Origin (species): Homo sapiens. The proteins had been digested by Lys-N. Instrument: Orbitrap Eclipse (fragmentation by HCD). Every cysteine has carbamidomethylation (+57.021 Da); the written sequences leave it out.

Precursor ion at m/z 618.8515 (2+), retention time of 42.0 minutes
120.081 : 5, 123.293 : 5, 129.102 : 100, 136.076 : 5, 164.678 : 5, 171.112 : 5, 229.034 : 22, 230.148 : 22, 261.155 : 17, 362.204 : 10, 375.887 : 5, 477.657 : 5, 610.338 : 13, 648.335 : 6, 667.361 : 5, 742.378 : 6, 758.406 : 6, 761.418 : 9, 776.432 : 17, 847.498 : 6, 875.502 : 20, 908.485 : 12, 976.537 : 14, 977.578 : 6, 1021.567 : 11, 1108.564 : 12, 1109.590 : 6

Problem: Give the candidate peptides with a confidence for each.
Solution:
* KSLFSNVVTKN (firm, 99%)

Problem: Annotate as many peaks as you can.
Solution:
120.081: Imm-F
261.155: y2
362.204: y3
610.338: precursor-NH3²⁺
761.418: y7
776.432: b7
875.502: b8
908.485: y8
976.537: b9
1021.567: y9

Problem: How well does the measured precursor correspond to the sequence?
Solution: The theoretical value, m/z 618.8510, yields a relative error of +0.9 ppm.

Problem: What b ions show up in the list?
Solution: b7, b8 and b9.